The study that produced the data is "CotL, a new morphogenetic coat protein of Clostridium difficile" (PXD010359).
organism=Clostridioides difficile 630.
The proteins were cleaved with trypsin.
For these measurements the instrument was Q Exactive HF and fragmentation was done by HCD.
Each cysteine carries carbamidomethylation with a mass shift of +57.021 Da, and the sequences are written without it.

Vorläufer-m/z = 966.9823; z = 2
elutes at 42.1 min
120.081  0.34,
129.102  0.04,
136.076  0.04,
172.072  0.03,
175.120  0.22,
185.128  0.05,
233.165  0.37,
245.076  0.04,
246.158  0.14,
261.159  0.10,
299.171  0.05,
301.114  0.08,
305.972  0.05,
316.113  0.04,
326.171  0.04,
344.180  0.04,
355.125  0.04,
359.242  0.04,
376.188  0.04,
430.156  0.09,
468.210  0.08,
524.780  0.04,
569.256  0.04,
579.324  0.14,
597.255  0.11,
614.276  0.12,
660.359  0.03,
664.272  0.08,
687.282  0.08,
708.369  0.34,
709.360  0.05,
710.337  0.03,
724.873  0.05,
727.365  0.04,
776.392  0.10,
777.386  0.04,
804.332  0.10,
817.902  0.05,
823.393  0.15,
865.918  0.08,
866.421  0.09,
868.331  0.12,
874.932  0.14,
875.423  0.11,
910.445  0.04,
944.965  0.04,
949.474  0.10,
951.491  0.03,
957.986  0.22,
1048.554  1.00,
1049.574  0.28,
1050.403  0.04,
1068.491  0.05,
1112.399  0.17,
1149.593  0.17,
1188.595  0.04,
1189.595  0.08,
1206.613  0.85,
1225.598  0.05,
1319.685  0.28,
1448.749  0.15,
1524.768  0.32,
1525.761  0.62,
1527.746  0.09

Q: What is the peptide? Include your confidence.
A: LANGEEIGTPKDEGYIAR
ID confidence: 99%

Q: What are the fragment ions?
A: 136.08 -> imm Y; 172.07 -> int NG; 175.12 -> y1; 185.13 -> b2; 245.08 -> int DE; 246.16 -> y2; 299.17 -> b3; 301.11 -> int NGE; 316.11 -> int GEE; 359.24 -> y3; 430.16 -> int NGEE; 468.21 -> b5-17; 524.78 -> y9^2+; 579.32 -> y5; 597.26 -> b6-17; 614.28 -> b6; 660.36 -> y12^2+; 708.37 -> y6; 709.36 -> b7-18; 710.34 -> b7-17; 724.87 -> y13^2+; 727.37 -> b7; 817.90 -> y15^2+; 823.39 -> y7; 865.92 -> y16-18^2+; 866.42 -> y16-17^2+; 874.93 -> y16^2+; 910.45 -> y17^2+; 951.49 -> y8; 957.99 -> parent-18^2+; 1048.55 -> y9; 1149.59 -> y10; 1188.60 -> y11-18; 1189.60 -> y11-17; 1206.61 -> y11; 1225.60 -> b12; 1319.69 -> y12; 1448.75 -> y13

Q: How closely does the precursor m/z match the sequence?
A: Taking 966.9867 as the calculated m/z, the error equals -4.6 ppm.

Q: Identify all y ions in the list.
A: y1, y2, y3, y5, y6, y7, y8, y9, y10, y11, y12, y13, y15, y16 and y17.